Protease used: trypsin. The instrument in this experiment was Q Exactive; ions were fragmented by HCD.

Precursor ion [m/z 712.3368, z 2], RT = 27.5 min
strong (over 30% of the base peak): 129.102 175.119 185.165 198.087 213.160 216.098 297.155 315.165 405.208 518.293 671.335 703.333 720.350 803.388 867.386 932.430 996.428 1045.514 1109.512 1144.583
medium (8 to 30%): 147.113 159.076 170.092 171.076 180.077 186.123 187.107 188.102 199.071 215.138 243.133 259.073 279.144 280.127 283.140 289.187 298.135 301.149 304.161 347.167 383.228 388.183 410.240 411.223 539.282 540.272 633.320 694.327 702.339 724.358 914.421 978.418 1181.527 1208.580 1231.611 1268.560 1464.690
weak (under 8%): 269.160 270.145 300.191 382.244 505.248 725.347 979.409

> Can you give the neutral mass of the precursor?
1422.659 Da = 2 × (m/z − 1.00728).

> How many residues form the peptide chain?
Length: 12 residues.

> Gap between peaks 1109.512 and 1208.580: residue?
The gap comes to 99.068. The residue that fits is valine (V), residue mass 99.068.

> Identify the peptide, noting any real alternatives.
  QSVLEM(+15.99)SDITER (90%)

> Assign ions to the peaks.
  175.119 y_1
  185.165 int. VL-CO
  187.107 int. SV
  188.102 a_2
  198.087 b_2-H2O
  199.071 b_2-NH3
  213.160 int. VL
  215.138 int. IT
  216.098 b_2
  243.133 int. LE
  297.155 b_3-H2O
  300.191 int. SVL
  304.161 y_2
  315.165 b_3
  388.183 y_3-NH3
  405.208 y_3
  410.240 b_4-H2O
  411.223 b_4-NH3
  518.293 y_4
  539.282 b_5-H2O
  633.320 y_5
  702.339 y_6-H2O
  703.333 precursor-H2O++
  720.350 y_6
  803.388 y_7-CH4SO
  867.386 y_7
  932.430 y_8-CH4SO
  978.418 y_8-H2O
  979.409 y_8-NH3
  996.428 y_8
  1045.514 y_9-CH4SO
  1109.512 y_9
  1144.583 y_10-CH4SO
  1208.580 y_10
  1231.611 y_11-CH4SO

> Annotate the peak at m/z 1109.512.
The peak at m/z 1109.512 is y_9: the last 9 residues (LEMSDITER), charge 1+.

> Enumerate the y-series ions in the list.
y1, y2, y3, y4, y5, y6, y7, y8, y9 and y10.

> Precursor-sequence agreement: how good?
Calculation gives m/z 712.3403, hence an error of -4.9 ppm.